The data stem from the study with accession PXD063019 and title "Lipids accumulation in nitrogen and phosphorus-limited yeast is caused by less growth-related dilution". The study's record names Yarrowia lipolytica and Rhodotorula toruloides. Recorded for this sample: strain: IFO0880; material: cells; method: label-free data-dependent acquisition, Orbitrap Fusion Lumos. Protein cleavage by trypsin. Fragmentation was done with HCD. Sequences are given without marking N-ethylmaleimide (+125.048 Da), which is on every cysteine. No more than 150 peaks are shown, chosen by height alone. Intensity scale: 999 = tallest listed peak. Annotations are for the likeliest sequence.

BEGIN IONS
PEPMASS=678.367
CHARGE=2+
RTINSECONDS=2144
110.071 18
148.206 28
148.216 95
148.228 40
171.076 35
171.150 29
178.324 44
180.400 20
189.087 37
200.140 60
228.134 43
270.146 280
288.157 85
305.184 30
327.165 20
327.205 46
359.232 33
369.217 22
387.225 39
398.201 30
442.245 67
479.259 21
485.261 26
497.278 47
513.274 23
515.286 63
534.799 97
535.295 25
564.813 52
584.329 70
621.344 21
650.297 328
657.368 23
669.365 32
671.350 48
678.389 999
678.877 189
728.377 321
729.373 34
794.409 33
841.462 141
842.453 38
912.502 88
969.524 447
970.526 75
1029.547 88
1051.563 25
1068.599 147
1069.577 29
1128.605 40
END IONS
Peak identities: 969.524 -> y11; 728.377 -> y8; 270.146 -> b3-H2O; 1068.599 -> y12; 841.462 -> y9; 534.799 -> y12++; 912.502 -> y10; 288.157 -> b3; 970.526 -> y11 isotope; 584.329 -> y13++; 442.245 -> y4; 515.286 -> b6; 671.350 -> y7; 497.278 -> b6-H2O; 327.205 -> internal-VVGA; 228.134 -> internal-VGA; 387.225 -> b4; 189.087 -> b2; 171.076 -> b2-H2O; 359.232 -> a4; 669.365 -> precursor-H2O++; 305.184 -> y3; 485.261 -> y11++; 1051.563 -> b12; 513.274 -> y5; 369.217 -> b4-H2O; 110.071 -> imm H
Rank 1: STVVGAIGSAAHASK [99%]
Elemental formula: C57H98N18O20 | Calculated mass: 1354.7205 Da | Matched intensity: 51% | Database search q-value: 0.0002 | Observed mass: 1354.719 Da | Order taken from the database: S1-T2, S9-A10, A13-K15